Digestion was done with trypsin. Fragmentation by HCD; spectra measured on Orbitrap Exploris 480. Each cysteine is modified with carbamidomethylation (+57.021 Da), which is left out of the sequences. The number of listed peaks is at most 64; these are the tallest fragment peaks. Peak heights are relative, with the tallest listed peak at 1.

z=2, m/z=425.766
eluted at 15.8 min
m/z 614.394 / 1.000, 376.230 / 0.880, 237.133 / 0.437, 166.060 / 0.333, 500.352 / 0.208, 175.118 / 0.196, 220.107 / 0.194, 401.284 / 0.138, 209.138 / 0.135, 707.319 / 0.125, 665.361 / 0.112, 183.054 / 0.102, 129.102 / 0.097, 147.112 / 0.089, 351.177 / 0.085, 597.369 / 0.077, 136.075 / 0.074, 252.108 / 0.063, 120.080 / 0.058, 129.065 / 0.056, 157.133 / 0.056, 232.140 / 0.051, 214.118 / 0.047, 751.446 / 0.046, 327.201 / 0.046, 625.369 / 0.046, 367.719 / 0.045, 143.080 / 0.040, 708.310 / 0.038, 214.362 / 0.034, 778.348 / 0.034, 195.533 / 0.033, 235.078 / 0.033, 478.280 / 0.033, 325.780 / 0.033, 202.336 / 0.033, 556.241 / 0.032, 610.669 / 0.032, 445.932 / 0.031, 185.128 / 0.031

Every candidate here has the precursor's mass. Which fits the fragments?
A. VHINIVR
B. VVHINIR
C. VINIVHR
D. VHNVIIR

Choose D, VHNVIIR.

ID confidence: 0.98
What each peak is: 175.118 -> y1+, 401.284 -> y3+, 500.352 -> y4+, 614.394 -> y5+, 751.446 -> y6+, 376.230 -> y6++, 237.133 -> b2+, 351.177 -> b3+, 597.369 -> y5-NH3+, 367.719 -> y6-NH3++, 209.138 -> a2+, 214.118 -> int. NV, 252.108 -> int. HN, 327.201 -> int. NVI